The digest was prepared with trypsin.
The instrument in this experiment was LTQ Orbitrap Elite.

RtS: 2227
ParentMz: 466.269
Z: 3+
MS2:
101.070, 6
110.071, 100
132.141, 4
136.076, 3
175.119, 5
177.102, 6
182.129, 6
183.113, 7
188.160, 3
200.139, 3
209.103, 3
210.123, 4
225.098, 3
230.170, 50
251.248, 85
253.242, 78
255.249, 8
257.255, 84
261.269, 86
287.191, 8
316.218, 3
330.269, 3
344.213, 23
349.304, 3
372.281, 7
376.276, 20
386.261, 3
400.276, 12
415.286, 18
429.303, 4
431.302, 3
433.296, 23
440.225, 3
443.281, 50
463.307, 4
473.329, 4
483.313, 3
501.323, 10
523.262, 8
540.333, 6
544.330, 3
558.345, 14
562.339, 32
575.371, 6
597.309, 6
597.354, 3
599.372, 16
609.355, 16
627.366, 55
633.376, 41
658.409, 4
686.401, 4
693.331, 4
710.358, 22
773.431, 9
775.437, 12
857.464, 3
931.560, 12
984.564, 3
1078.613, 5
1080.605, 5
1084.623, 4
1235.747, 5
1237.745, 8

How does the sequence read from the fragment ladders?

The neutral mass calculated from the precursor m/z 466.269 and charge 3+ is 1395.785 Da.

y fragments, read from the C-terminus, starting with one water and one proton (19.018):
y1 376.276: +357.258 = K(+229.16)
y2 433.296: +57.020 = G
y3 562.339: +129.043 = E
y4 633.376: +71.037 = A
y6 857.464: +224.088 = perhaps H + S (order unknown)
Gap between the last y ion and the whole peptide (MH+): 539.33 = an open gap

b ladder, starting at 1.007 for a proton, read from the N-terminus:
b1 344.213: +343.206 = N with the terminal +229.16
b2 443.281: +99.068 = V
b3 540.333: +97.052 = P
b4 627.366: +87.033 = S

Joining the ladders at b 627.366 and y 633.376: 137.06 = H

Assigned peptide [+229.1629]-NVPSHAEGK[+229.1629], theoretical mass 1395.788 Da.

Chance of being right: 99%
Identified fragments:
immonium H 110.071
intact tag 230.170
a1 316.218
b1 344.213
y1 376.276
a2 415.286
y2 433.296
b2 443.281
b3 540.333
y3-H2O 544.330
y3 562.339
a4 599.372
b4-H2O 609.355
b4 627.366
y4 633.376
y6 857.464